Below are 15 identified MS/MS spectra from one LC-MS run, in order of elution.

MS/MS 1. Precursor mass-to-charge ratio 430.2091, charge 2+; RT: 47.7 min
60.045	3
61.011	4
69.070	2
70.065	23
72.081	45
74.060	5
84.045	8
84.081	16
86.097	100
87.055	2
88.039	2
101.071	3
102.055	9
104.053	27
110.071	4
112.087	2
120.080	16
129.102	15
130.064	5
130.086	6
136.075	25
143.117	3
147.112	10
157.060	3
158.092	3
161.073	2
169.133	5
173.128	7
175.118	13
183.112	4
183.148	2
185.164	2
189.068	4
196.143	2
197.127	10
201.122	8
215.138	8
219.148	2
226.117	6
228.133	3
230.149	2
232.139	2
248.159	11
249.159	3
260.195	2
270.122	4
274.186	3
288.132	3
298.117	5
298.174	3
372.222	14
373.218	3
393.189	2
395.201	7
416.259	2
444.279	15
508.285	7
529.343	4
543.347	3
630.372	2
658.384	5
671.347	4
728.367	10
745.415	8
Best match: MGYLYGR (99%)
Modified residues: none
Chemical formula: C39H58N10O10S
Theoretical neutral mass: 858.4058 Da
Protein: Nuclear protein localization protein 4 homolog (NPLOC4, A0A671XHQ0)
Peak labels:
86.097 → L/I immonium
104.053 → M immonium
136.075 → Y immonium
175.118 → y1
728.367 → y6
395.201 → y3
508.285 → y4
189.068 → b2
671.347 → y5
158.092 → y1-NH3
161.073 → a2
232.139 → y2
112.087 → R-NH3 immonium

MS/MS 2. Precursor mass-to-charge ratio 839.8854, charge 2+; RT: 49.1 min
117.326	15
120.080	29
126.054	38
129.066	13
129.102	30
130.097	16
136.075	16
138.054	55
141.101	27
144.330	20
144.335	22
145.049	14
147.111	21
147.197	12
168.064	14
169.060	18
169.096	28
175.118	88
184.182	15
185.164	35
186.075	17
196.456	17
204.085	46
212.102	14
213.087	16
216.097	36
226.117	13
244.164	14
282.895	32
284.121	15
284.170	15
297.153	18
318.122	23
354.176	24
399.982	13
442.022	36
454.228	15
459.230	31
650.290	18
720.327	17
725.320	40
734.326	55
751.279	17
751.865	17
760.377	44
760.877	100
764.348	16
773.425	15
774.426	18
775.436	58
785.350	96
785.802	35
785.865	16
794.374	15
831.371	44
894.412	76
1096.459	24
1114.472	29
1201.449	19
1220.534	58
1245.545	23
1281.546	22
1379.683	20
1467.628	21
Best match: SQSRPNDIMSEVC(cam)R (90%)
Modified residues: carbamidomethylation on C13
Chemical formula: C65H111N23O25S2
Theoretical neutral mass: 1677.7563 Da
Protein: 5'-AMP-activated protein kinase catalytic subunit alpha-1 (PRKAA1, A0A671W2A7)
Peak labels:
785.350 → b7
175.118 → y1
894.412 → y7
1220.534 → y10
831.371 → p-NH3(2+)
216.097 → b2
459.230 → b4
1245.545 → b11
318.122 → y2-NH3
650.290 → y5

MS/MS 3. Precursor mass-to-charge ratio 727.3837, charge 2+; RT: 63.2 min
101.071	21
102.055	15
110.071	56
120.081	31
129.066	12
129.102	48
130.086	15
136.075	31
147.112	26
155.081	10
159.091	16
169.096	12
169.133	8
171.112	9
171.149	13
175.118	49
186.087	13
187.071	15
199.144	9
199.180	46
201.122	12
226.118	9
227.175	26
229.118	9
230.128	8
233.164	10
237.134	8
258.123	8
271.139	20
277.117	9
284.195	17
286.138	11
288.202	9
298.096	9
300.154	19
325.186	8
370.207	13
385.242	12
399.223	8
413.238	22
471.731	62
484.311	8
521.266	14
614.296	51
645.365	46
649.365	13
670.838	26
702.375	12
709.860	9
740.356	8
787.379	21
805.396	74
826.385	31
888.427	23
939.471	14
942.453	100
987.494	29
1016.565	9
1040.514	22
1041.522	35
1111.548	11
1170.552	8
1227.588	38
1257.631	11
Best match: LLGEVHC(cam)GSNVLR (99%)
Modified residues: carbamidomethylation on C7
Chemical formula: C61H104N20O19S
Theoretical neutral mass: 1452.7507 Da
Protein: protein-arginine deiminase (PADI1, A0A671YIK1)
Peak labels:
942.453 → y8
805.396 → y7
471.731 → y8(2+)
110.071 → H immonium
614.296 → y11(2+)
175.118 → y1
645.365 → y6
199.180 → a2
1227.588 → y11
1041.522 → y9
227.175 → b2
670.838 → y12(2+)
413.238 → b4
787.379 → y7-H2O
300.154 → internal-LGE
284.195 → b3
102.055 → E immonium
187.071 → internal-GE
521.266 → y9(2+)
649.365 → b6
385.242 → a4
201.122 → internal-EV-CO
286.138 → internal-GEV
171.112 → internal-LG
288.202 → y2
298.096 → internal-HC(cam)
229.118 → internal-EV
399.223 → internal-LGEV
237.134 → internal-VH
325.186 → b6(2+)

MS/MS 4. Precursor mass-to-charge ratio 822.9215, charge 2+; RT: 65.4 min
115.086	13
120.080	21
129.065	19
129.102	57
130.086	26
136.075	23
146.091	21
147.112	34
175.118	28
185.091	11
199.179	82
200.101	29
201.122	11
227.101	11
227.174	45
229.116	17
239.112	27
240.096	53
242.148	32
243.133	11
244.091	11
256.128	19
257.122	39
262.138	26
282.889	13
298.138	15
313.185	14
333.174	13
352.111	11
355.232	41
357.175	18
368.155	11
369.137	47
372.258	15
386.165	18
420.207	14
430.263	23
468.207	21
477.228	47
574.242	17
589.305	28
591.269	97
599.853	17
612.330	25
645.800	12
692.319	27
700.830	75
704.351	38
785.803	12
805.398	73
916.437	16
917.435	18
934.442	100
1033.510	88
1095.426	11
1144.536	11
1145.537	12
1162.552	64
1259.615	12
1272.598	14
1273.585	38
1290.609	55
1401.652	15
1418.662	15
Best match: LLQQEVETINGSADK (90%)
Modified residues: none
Chemical formula: C69H117N19O27
Theoretical neutral mass: 1643.8366 Da
Peak labels:
934.442 → y9
591.269 → y6
1033.510 → y10
199.179 → a2
700.830 → y13-H2O(2+)
805.398 → y8
1162.552 → y11
129.102 → y1-H2O
1290.609 → y12
477.228 → y5
227.174 → b2
355.232 → b3
257.122 → internal-QQ
1273.585 → y12-NH3
704.351 → y7
147.112 → y1
242.148 → internal-LQ
130.086 → y1-NH3
262.138 → y2
612.330 → b5
917.435 → y9-H2O+i
357.175 → internal-QEV
386.165 → internal-QQE
229.116 → internal-EV
574.242 → y6-NH3
916.437 → y9-H2O
1418.662 → y13
1272.598 → y12-H2O
420.207 → y4
333.174 → y3
1145.537 → y11-H2O+i
368.155 → internal-QQE-H2O
1144.536 → y11-H2O
201.122 → internal-EV-CO

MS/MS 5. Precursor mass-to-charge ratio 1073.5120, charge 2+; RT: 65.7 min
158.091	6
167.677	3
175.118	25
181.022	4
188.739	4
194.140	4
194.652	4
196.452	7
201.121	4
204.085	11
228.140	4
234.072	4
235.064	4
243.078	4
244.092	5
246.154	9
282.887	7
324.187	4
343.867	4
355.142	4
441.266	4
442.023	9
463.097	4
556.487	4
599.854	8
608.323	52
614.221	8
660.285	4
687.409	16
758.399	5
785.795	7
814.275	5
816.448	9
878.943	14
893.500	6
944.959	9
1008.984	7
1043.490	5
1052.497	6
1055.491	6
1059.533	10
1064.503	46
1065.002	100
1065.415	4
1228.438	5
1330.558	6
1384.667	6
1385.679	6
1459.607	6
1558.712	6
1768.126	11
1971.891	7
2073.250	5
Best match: EMENQLADRNEESLQLAR (90%)
Modified residues: none
Chemical formula: C86H144N28O34S
Theoretical neutral mass: 2145.0120 Da
Peak labels:
1065.002 → p-H2O(2+)+i
608.323 → y10(2+)
1064.503 → p-H2O(2+)
175.118 → y1
687.409 → y6
878.943 → y15(2+)
1059.533 → y9
816.448 → y7
246.154 → y2
614.221 → b5-H2O
1008.984 → y17(2+)
1971.891 → b17
1385.679 → y12-NH3+i
1459.607 → b12
1384.667 → y12-NH3
158.091 → y1-NH3
1330.558 → b11
244.092 → internal-EN
201.121 → internal-SL
243.078 → b2-H2O

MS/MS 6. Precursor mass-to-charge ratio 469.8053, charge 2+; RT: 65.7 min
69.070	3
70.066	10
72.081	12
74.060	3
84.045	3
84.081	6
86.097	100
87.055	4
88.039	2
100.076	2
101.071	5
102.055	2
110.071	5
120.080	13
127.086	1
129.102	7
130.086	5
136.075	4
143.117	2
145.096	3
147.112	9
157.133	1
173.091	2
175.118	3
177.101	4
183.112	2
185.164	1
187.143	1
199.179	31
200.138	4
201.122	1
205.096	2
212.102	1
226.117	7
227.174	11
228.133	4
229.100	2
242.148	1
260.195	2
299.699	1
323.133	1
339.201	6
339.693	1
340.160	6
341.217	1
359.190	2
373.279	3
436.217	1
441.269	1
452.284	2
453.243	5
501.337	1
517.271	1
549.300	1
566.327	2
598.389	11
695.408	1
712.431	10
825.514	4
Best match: ILNPQILK (99%)
Modified residues: none
Chemical formula: C44H79N11O11
Theoretical neutral mass: 937.5961 Da
Protein: Neurobeachin (LRBA, A0A671U652)
Peak labels:
86.097 → L/I immonium
199.179 → a2
227.174 → b2
598.389 → y5
712.431 → y6
70.066 → P immonium
147.112 → y1
129.102 → y1-H2O
226.117 → internal-PQ
339.201 → internal-PQI
84.081 → K-NH3 immonium
340.160 → internal-NPQ
130.086 → y1-NH3
101.071 → Q immonium
453.243 → internal-LNPQ
87.055 → N immonium
200.138 → internal-LN-CO
228.133 → internal-LN
825.514 → y7
373.279 → y3
84.045 → Q-NH3 immonium
260.195 → y2
452.284 → internal-PQIL
566.327 → b5
341.217 → b3
299.699 → y5(2+)
501.337 → y4
242.148 → internal-QI
212.102 → internal-NP
549.300 → b5-NH3
695.408 → y6-NH3

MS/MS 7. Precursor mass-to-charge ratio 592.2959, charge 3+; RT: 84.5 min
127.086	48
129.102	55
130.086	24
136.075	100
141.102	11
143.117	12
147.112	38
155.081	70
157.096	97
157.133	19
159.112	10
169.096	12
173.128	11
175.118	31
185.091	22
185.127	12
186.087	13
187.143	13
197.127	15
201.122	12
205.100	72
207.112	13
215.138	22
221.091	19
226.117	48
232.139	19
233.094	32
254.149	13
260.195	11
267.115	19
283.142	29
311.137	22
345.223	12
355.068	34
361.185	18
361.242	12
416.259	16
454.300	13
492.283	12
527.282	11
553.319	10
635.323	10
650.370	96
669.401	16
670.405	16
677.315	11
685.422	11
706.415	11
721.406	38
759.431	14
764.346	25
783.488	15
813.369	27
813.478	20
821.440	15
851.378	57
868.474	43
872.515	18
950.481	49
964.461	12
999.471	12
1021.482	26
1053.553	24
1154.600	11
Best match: GPAYMTTGQFAPHALGR (99%)
Modified residues: none
Chemical formula: C79H119N23O22S
Theoretical neutral mass: 1773.8621 Da
Protein: 5'-3' exoribonuclease (XRN2, A0A671WZZ8)
Peak labels:
136.075 → Y immonium
650.370 → y6
155.081 → b2
226.117 → b3
127.086 → a2
868.474 → y8
721.406 → y7
175.118 → y1
1053.553 → y10
232.139 → y2
416.259 → y4
345.223 → y3
1154.600 → y11
527.282 → y10(2+)
553.319 → y5
Apparently also in the isolation window: YGLSSMQGWR (2+, m/z 592.78): b2 221.091, y5 677.315, y6 764.346, y7 851.378, y8 964.461, y9 1021.482

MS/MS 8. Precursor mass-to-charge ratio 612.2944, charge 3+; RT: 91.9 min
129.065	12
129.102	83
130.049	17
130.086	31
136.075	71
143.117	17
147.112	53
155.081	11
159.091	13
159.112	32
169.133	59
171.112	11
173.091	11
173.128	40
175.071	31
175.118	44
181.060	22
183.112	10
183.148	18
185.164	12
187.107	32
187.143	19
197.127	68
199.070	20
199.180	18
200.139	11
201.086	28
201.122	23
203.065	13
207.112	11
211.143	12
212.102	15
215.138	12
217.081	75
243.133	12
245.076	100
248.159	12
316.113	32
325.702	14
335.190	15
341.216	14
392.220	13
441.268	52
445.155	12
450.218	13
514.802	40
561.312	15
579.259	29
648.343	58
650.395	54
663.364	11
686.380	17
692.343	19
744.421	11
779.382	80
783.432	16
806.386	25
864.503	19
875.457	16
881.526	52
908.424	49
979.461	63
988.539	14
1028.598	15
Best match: DSPLKLDEMNLEDSTK (90%)
Modified residues: none
Chemical formula: C76H127N19O31S
Theoretical neutral mass: 1833.8666 Da
Protein: Calcium-transporting ATPase (atp2a1l, A0A671YMD2)
Peak labels:
129.102 → y1-H2O
147.112 → y1
175.071 → a2
130.086 → y1-NH3
579.259 → y5
806.386 → y7
692.343 → y6
335.190 → y3
450.218 → y4
203.065 → b2
248.159 → y2

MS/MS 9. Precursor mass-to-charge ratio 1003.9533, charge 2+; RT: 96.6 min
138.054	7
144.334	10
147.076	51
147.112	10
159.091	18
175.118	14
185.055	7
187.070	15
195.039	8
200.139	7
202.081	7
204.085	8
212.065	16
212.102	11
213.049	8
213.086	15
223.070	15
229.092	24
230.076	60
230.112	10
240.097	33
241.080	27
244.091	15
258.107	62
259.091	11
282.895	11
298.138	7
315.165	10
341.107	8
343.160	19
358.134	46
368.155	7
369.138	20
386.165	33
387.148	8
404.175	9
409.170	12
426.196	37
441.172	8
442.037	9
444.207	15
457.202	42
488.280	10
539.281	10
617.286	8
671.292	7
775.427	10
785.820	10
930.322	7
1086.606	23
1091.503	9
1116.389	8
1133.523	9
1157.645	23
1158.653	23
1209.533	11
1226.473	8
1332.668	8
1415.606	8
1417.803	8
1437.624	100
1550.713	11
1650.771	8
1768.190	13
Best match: NNEVIPMTNEFTPESER (90%)
Modified residues: none
Chemical formula: C84H131N23O32S
Theoretical neutral mass: 2005.9051 Da
Protein: Protein phosphatase, Mg2+/Mn2+ dependent, 1J (ppm1j, A0A671YT47)
Peak labels:
1437.624 → y12
358.134 → b3
457.202 → b4
229.092 → b2
343.160 → internal-NEV
212.065 → b2-NH3
175.118 → y1
1550.713 → y13
1209.533 → y10
341.107 → b3-NH3
617.286 → y5

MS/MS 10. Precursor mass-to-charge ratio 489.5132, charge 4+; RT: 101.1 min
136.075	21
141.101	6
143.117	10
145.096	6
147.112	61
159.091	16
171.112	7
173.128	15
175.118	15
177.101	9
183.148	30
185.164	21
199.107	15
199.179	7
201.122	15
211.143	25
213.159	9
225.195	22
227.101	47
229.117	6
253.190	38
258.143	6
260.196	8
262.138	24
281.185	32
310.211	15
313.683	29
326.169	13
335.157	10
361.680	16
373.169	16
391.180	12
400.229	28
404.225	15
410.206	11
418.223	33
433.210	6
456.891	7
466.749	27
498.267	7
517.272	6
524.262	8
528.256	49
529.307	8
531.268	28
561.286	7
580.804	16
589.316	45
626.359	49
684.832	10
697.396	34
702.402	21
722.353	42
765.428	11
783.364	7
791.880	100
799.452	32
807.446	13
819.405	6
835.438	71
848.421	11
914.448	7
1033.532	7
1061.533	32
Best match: HYRPDLTREEAVDLLK (90%)
Modified residues: none
Chemical formula: C86H139N25O27
Theoretical neutral mass: 1954.0272 Da
Protein: Proteasome subunit beta (PSMB2, A0A671UXK8)
Peak labels:
791.880 → b13(2+)
147.112 → y1
528.256 → b13(3+)
136.075 → Y immonium
326.169 → internal-PDL
848.421 → b14(2+)
684.832 → b11(2+)
335.157 → b5(2+)
260.196 → y2
456.891 → b11(3+)
783.364 → b13-NH3(2+)
433.210 → b10(3+)
229.117 → b3(2+)

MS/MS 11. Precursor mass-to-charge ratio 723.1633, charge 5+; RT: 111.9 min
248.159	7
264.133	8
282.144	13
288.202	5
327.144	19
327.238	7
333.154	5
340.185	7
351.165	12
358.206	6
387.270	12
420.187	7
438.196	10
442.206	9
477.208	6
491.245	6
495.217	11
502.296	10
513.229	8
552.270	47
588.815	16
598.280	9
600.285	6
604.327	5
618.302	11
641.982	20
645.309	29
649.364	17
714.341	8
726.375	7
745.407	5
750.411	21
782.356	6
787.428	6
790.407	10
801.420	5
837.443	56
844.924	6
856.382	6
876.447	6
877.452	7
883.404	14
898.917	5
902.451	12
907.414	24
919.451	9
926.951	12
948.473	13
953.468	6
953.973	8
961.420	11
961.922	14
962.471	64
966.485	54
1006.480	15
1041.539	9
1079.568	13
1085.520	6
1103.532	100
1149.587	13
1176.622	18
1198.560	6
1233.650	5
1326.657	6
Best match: KMEQHGATPAFKPPSSSAAPPSSSGPIESTFDVIR (99%)
Modified residues: none
Chemical formula: C158H247N43O52S
Theoretical neutral mass: 3610.7726 Da
Protein: Hydroxysteroid dehydrogenase-like protein 2 (HSDL2, A0A671W370)
Peak labels:
962.471 → b19(2+)
837.443 → y7
966.485 → y8
750.411 → y6
641.982 → b19(3+)
1176.622 → y10
649.364 → y5
588.815 → y10(2+)
883.404 → b8
282.144 → internal-PPS
948.473 → y8-H2O
1079.568 → y9
387.270 → y3
926.951 → b18(2+)
618.302 → b18(3+)
502.296 → y4
442.206 → b8(2+)
953.973 → b19-H2O(2+)+i
513.229 → internal-PPSSSG
264.133 → internal-PPS-H2O
340.185 → internal-PIE
1198.560 → b11
782.356 → b7
1326.657 → b12
953.468 → b19-H2O(2+)
844.924 → y16(2+)
288.202 → y2
1233.650 → y11

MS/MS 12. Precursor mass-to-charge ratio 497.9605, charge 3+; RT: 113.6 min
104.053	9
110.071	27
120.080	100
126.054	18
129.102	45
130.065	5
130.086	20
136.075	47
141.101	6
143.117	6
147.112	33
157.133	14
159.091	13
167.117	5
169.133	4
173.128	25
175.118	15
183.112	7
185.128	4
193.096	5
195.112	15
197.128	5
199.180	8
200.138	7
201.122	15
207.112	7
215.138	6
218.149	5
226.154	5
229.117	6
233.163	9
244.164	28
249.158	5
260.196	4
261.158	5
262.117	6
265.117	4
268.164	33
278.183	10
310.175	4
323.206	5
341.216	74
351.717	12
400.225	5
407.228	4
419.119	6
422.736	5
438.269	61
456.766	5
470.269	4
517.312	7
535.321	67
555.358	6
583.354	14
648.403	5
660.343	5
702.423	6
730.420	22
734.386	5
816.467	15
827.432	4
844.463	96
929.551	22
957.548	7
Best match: ALRELFNIPPPPK (99%)
Modified residues: none
Chemical formula: C71H114N18O17
Theoretical neutral mass: 1490.8609 Da
Protein: Proteoglycan 4-like (LOC115566136, A0A671XEP0)
Peak labels:
120.080 → F immonium
844.463 → b7
341.216 → y3
535.321 → y5
438.269 → y4
129.102 → y1-H2O
147.112 → y1
268.164 → y5(2+)
244.164 → y2
730.420 → b6
929.551 → a8
130.086 → y1-NH3
816.467 → a7
195.112 → internal-PP
583.354 → b5
157.133 → a2
233.163 → internal-LF-CO
957.548 → b8
702.423 → a6
555.358 → a5
262.117 → internal-FN
323.206 → y3-H2O
261.158 → internal-LF
167.117 → b2-H2O
648.403 → y6
226.154 → y2-H2O
422.736 → b7(2+)
470.269 → b4
827.432 → b7-NH3
185.128 → b2

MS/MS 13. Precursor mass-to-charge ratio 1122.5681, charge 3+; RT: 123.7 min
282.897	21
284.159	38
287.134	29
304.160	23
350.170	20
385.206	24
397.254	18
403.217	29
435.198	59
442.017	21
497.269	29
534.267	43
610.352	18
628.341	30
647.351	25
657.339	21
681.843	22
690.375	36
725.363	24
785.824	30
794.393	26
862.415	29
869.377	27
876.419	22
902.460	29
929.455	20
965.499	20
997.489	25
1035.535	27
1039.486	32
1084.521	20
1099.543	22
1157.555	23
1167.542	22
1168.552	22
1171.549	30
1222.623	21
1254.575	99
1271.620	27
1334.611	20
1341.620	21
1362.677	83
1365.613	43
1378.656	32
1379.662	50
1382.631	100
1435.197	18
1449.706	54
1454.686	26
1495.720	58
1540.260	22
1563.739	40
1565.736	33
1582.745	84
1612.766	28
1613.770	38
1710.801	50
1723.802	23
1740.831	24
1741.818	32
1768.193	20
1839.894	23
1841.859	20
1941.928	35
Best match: SAQPLITDNLDGTVTVQYSPTEAGLHEMHIK (90%)
Modified residues: none
Chemical formula: C146H233N39O50S
Theoretical neutral mass: 3364.6609 Da
Protein: Filamin B (FLNB, A0A671XTP3)
Peak labels:
1362.677 → y12
1449.706 → y13
1613.770 → y14+i
1378.656 → y25(2+)
497.269 → b5
287.134 → b3
1612.766 → y14
1035.535 → y9
794.393 → y6
1740.831 → y15
725.363 → y13(2+)
1723.802 → y15-NH3
1839.894 → y16
1540.260 → y28(2+)
681.843 → y12(2+)
1099.543 → y20(2+)
657.339 → y5
1435.197 → y26(2+)
610.352 → b6
397.254 → y3

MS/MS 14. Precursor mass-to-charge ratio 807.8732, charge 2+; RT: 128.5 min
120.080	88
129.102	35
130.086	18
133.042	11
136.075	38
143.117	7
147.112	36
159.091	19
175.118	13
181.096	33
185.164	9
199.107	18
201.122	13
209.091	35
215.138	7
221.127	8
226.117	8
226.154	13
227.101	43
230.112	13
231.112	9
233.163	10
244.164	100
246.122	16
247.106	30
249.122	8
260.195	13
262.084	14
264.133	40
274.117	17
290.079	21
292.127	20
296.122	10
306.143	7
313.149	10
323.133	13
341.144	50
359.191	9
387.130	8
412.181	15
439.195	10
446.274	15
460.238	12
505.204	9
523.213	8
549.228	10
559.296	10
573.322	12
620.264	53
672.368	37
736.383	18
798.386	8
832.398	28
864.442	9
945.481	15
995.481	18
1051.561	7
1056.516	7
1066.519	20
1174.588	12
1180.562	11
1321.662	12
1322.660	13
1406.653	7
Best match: (pyro)-QPPENAMQYLTDPK (99%)
Modified residues: cyclisation to pyroglutamate on the N-terminus
Chemical formula: C71H107N17O24S
Theoretical neutral mass: 1613.7396 Da
Protein: E1 ubiquitin-activating enzyme (uba1, A0A671UQN0)
Peak labels:
244.164 → y2
620.264 → b6
341.144 → internal-PEN
136.075 → Y immonium
147.112 → y1
129.102 → y1-H2O
209.091 → b2
181.096 → a2
1066.519 → y9
995.481 → y8
130.086 → y1-NH3
736.383 → y6
412.181 → internal-PENA
323.133 → internal-PEN-H2O
226.154 → y2-H2O
460.238 → y4
573.322 → y5
1180.562 → y10
549.228 → b5
864.442 → y7
359.191 → y3
306.143 → b3
1406.653 → y12
Apparently also in the isolation window: QYFTQIC(cam)PEWLK (2+, m/z 806.89): y2 260.195, b2 292.127, b3 439.195, y3 446.274, y5 672.368, y6 832.398, y7 945.481, y9 1174.588, y10 1321.662

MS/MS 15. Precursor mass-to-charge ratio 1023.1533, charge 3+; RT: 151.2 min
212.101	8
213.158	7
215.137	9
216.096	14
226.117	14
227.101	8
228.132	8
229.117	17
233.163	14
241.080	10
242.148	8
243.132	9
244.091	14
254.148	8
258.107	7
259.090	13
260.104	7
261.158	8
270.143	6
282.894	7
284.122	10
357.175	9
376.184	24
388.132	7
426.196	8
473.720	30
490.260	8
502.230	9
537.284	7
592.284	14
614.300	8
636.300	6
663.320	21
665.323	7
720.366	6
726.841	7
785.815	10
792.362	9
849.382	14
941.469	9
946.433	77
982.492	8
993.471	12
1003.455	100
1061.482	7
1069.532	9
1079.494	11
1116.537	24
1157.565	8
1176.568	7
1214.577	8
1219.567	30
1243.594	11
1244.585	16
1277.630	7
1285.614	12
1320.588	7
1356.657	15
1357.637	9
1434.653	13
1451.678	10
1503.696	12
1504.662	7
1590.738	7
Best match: DLSQSYSAQVMQLIEEELGPGEAC(cam)VASR (90%)
Modified residues: carbamidomethylation on C24
Chemical formula: C128H207N35O48S2
Theoretical neutral mass: 3066.4274 Da
Protein: Tripartite motif containing 107 (trim107, A0A671XLB0)
Peak labels:
1003.455 → y10
946.433 → y9
473.720 → y9(2+)
1116.537 → y11
663.320 → y6
229.117 → b2
849.382 → y8
592.284 → y5
216.096 → internal-SQ
1434.653 → b13-NH3
259.090 → internal-EE
1079.494 → b10
284.122 → internal-PGE
1451.678 → b13
241.080 → internal-EE-H2O
792.362 → y7
502.230 → y10(2+)
243.132 → internal-IE
215.137 → internal-IE-CO
228.132 → internal-QV
426.196 → b4-H2O
212.101 → internal-GPG
242.148 → internal-QL
258.107 → internal-GEA
260.104 → internal-MQ
1061.482 → b10-H2O
388.132 → internal-EEE
1320.588 → b12-H2O

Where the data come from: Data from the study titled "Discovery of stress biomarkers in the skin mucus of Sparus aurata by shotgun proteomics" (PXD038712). Biological source: Sparus aurata. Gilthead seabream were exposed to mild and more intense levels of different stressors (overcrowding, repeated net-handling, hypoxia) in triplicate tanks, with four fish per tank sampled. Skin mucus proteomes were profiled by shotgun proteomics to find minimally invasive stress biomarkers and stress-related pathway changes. Sample conditions: material: skin mucus; treatment: hypoxia. Protease: trypsin. The peptides were measured on Q Exactive.